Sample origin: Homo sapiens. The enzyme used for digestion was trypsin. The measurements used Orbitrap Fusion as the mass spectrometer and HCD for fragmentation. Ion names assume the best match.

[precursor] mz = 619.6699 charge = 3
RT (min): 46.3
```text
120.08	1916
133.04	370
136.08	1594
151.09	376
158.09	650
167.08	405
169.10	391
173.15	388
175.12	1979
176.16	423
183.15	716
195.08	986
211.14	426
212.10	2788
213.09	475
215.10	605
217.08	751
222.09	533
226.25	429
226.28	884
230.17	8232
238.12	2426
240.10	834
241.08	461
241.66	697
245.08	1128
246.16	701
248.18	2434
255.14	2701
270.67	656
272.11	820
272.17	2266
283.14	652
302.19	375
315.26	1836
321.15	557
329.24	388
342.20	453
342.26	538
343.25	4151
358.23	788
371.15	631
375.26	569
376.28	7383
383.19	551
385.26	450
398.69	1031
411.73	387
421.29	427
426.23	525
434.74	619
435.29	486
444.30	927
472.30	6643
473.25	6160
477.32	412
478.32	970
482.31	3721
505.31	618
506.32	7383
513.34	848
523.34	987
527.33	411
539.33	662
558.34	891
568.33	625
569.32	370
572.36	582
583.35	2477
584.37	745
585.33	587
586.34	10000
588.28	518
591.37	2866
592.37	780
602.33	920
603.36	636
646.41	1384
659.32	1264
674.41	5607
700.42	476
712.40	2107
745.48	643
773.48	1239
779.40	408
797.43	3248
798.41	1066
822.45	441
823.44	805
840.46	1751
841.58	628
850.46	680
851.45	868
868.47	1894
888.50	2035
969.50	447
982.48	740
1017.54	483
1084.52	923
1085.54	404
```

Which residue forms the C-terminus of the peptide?
R, that is, arginine.

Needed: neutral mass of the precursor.
M = (m/z − 1.00728) × 3 = 1855.988 Da.

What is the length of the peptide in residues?
Its length is 14 residues.

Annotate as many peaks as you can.
136.08 is imm(Y) | 158.09 is y1-NH3 | 175.12 is y1 | 230.17 is cleaved tag | 241.66 is y4^2 | 255.14 is y2-NH3 | 272.17 is y2 | 315.26 is a1 | 343.25 is b1 | 383.19 is int(PAVD) | 385.26 is y3 | 411.73 is y7-H2O^2 | 478.32 is a2 | 482.31 is y4 | 506.32 is b2 | 583.35 is y5 | 646.41 is a4 | 674.41 is b4 | 712.40 is y6 | 745.48 is a5 | 773.48 is b5 | 822.45 is y7-H2O | 823.44 is y7-NH3 | 840.46 is y7 | 888.50 is b6 | 969.50 is y8 | 1017.54 is b7 | 1084.52 is y9

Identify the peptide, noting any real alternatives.
[+229.1629]-LYPAVDEQETPLPR
Probability correct: 99%

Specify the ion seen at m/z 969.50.
m/z 969.50 represents y8, namely the last 8 residues (EQETPLPR), charge 1+.